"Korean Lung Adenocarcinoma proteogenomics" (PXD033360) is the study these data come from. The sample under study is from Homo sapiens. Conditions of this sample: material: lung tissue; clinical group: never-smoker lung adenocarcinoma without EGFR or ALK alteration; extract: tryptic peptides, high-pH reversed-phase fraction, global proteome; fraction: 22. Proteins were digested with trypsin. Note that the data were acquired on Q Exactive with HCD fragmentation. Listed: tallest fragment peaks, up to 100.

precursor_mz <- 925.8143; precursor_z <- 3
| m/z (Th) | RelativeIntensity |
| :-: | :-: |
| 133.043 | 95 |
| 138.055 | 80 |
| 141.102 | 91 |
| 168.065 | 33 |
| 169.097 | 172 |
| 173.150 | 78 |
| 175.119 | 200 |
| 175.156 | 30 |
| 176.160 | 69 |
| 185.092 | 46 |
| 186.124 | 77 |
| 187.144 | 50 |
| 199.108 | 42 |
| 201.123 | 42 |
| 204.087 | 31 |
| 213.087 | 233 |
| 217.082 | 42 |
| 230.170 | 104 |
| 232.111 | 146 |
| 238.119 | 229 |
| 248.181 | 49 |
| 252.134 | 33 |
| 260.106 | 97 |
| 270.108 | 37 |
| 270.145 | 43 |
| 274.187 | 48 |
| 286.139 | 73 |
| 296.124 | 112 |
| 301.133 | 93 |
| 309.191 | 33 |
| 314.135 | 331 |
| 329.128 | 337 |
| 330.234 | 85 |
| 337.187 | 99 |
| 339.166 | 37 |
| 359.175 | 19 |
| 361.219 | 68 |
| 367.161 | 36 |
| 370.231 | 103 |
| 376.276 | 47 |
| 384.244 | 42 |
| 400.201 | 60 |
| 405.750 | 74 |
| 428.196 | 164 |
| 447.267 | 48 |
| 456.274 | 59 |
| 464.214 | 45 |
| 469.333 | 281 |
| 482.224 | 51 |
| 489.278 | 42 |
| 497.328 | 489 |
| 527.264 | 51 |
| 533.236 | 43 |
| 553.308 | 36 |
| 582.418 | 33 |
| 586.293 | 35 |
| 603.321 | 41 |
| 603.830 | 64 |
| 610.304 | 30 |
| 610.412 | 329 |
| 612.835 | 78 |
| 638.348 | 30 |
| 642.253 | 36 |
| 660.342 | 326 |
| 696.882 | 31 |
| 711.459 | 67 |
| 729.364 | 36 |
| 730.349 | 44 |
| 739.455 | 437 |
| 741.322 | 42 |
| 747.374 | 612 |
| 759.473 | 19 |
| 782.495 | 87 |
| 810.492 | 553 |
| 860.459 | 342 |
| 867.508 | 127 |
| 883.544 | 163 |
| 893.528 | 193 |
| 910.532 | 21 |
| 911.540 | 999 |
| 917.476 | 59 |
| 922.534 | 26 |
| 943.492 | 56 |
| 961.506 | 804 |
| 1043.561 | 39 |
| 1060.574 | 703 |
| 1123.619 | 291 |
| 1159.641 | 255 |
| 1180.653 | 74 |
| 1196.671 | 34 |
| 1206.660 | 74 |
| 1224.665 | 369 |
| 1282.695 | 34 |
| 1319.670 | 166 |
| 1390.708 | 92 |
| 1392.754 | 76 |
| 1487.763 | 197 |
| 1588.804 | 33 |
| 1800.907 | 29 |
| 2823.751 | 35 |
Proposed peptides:
1. (tmt)-M(ox)ALLEATPDTPAC(cam)VVTLSGNQSVR: 98%
Modifications: a TMT 6/10/11-plex tag on the N-terminus, oxidation on M1 and carbamidomethylation on C13
Chemical formula: C114[13C]4H200N31[15N]O40S2
Monoisotopic mass: 2774.4146 Da
Precursor mass error: +2.3 ppm
Cleavages seen: 15 of 23
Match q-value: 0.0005
Protein match: ATP-dependent 6-phosphofructokinase, liver type (PFKL, P17858)
Residues the ladder does not order: M1-D9
Labelled peaks: b7-CH4SO (911.54), y9 (961.51), y10 (1060.57), y7 (747.37), b6-CH4SO (810.49), b3-CH4SO (497.33), b5-CH4SO (739.46), b10-CH4SO (1224.67), y8 (860.46), int(PAC(cam)) (329.13), int(TPD) (314.14), b4-CH4SO (610.41), y6 (660.34), b9-CH4SO (1123.62), y11 (1159.64), y1 (175.12), y14 (1487.76), y12 (1319.67), int(PAC(cam)V) (428.20), int(TPD-H2O) (296.12), tag ion (230.17), immonium C(cam) (133.04), y13 (1390.71), b12-CH4SO (1392.75), y3 (361.22), y9-H2O (943.49), int(PDTPA) (482.22), int(PAC(cam)VV) (527.26), y2 (274.19), y7-NH3 (730.35), int(ATP) (270.15), b2-CH4SO (384.24), y4 (489.28), y5 (603.32), y7-H2O (729.36), int(PDTPAC(cam)) (642.25), y5-NH3 (586.29), y15 (1588.80), int(ATP-H2O) (252.13), int(C(cam)VV) (359.18)